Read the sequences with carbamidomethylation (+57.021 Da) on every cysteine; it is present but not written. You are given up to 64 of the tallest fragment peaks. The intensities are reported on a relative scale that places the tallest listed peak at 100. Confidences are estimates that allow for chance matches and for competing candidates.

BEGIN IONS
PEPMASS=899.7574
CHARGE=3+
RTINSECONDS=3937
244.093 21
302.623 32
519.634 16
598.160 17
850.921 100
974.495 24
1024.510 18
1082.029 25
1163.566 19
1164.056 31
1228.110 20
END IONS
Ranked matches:
- DQQYDTFVPCGGRPESIDLSTVGR (toss-up)
Neutral mass: 2696.250 Da
Peak assignments: 244.093 = b2, 850.921 = y16^2, 1024.510 = y19^2, 1082.029 = y20^2, 1163.566 = y21^2

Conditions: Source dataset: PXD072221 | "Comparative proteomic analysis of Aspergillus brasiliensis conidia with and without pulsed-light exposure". Origin (species): Aspergillus brasiliensis CBS 101740. Sample conditions: strain: CBS 101740; material: conidia; treatment: pulsed light; dose: 1.24 J/cm2. Protease: trypsin. For these measurements the instrument was Q Exactive HF.